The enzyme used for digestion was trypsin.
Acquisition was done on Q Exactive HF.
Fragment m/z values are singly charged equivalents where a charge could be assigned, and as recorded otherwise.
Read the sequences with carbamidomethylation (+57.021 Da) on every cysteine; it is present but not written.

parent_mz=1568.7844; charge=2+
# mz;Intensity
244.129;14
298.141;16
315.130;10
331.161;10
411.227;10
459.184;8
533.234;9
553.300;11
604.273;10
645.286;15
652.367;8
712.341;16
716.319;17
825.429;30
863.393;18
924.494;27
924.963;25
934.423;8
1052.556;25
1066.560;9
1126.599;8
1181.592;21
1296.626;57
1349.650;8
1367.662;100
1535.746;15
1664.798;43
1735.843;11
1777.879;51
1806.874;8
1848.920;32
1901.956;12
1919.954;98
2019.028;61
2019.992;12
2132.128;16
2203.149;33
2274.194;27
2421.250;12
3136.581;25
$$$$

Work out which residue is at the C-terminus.
Residue: alanine (A).

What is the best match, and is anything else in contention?
LFEGAGHLVQEDAPAELAAVLAAFAGADASGPA
Confidence: 0.99

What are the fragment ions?
ion	m/z
y3	244.129
PAE internal	298.141
EGAG internal	315.130
y4	331.161
PAEL internal	411.227
PAELAA internal	553.300
y8	645.286
b7	712.341
y9	716.319
b8	825.429
y10	863.393
b9	924.494
b18^2	924.963
y11	934.423
b10	1052.556
b21^2	1066.560
b11	1181.592
b12	1296.626
b13-H2O	1349.650
b13	1367.662
b15	1535.746
b16	1664.798
b17	1777.879
b18	1848.920
b19-H2O	1901.956
b19	1919.954
b20	2019.028
b22	2203.149
b23	2274.194
b24	2421.250
precursor	3136.581

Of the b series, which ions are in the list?
b7, b8, b9, b10, b11, b12, b13, b15, b16, b17, b18, b19, b20, b21, b22, b23 and b24.

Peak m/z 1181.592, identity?
Peak at m/z 1181.592, assigned b11: the first 11 residues (LFEGAGHLVQE), charge 1+.

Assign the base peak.
m/z 1367.662 is identified as b13, representing the first 13 residues (LFEGAGHLVQEDA), charge 1+.

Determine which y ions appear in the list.
y3, y4, y8, y9, y10 and y11.